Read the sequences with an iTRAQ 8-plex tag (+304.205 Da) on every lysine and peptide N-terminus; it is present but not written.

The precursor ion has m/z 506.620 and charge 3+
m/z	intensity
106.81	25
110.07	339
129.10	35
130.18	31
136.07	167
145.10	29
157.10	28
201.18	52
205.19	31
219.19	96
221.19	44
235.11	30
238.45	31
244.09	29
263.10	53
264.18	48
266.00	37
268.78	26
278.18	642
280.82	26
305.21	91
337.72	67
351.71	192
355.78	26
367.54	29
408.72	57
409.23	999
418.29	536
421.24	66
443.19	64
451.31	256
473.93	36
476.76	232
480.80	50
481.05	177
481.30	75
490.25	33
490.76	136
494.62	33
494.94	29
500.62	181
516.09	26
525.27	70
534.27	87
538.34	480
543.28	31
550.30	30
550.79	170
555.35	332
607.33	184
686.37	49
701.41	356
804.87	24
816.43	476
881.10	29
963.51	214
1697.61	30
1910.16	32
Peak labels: 110.07 -> imm H, 136.07 -> imm Y, 235.11 -> int FD-CO, 263.10 -> int FD, 278.18 -> b2 2+, 305.21 -> whole tag, 351.71 -> b3 2+, 408.72 -> y4 2+, 409.23 -> b4 2+, 418.29 -> b1, 451.31 -> y1, 490.76 -> b5 2+, 500.62 -> precursor-H2O 3+, 525.27 -> b6-H2O 2+, 534.27 -> b6 2+, 538.34 -> y2, 550.79 -> y6 2+, 555.35 -> b2, 701.41 -> y3, 816.43 -> y4, 963.51 -> y5
Assignment: IHFDYSK, probability 99%
Mods: only the fixed ones; Elemental formula: C57[13C]14H108N16[15N]2O18; Monoisotopic mass: 1516.8499 Da; Cleavages seen: 6 of 6; Source protein: Formyl transferase N-terminal domain-containing protein (PTTT1_LOCUS29656, A0A8J9TPY3); Protein's organism: Phaeodactylum tricornutum; Measured neutral mass: 1516.838 Da; Residues the ladder does not order: none

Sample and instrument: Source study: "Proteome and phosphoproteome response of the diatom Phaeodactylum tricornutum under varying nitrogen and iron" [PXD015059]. The specimen is from Phaeodactylum tricornutum. Conditions of this sample: material: cells. Protein cleavage by trypsin. The mass spectrometer used for acquisition was LTQ Orbitrap Velos.